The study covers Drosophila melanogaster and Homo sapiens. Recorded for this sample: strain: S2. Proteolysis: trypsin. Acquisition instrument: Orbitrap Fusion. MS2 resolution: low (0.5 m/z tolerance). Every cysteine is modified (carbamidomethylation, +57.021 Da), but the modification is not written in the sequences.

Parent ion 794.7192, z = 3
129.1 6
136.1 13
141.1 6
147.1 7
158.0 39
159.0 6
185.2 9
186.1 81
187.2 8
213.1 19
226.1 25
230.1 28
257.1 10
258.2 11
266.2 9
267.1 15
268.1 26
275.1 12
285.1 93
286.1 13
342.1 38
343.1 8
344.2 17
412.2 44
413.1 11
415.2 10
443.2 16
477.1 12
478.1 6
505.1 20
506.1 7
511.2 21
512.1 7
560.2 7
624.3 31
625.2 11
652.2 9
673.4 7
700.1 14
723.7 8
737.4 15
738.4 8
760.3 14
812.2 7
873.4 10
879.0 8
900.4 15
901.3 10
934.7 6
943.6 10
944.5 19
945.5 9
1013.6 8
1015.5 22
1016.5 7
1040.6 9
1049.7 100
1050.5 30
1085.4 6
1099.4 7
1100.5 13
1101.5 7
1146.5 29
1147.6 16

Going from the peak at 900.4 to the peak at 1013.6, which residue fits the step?
Difference 113.2, in line with leucine or isoleucine (L/I) (residue mass 113.1).

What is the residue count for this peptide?
The peptide is 20 residues long.

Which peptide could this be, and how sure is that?
  NAVPDEYFCGESLYLLVHQK, 99%

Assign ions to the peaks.
1049.7 y17++; 285.1 b3; 186.1 b2; 412.2 y3; 158.0 a2; 624.3 y5; 268.1 b3-NH3; 511.2 y4; 737.4 y6; 267.1 b3-H2O; 900.4 y7; 700.1 y17+++; 1100.5 y9; 136.1 Imm-Y; 275.1 y2; 413.1 y3 isotope; 625.2 y5 isotope; 943.6 y15++; 901.3 y7 isotope; 257.1 a3 or y2-H2O; 1040.6 y17-H2O++; 738.4 y6 isotope; 879.0 y14++; 1013.6 y8; 723.7 y12++; 1101.5 y9 isotope; 147.1 y1; 1099.4 y18++; 512.1 y4 isotope

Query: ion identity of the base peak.
The ion observed at m/z 1049.7 is y17++. It represents the last 17 residues (PDEYFCGESLYLLVHQK), charge 2+.

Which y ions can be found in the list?
y1, y2, y3, y4, y5, y6, y7, y8, y9, y12, y14, y15, y17 and y18.

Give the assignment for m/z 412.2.
It is y3 at m/z 412.2: the last 3 residues (HQK), charge 1+.

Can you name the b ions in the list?
b2 and b3.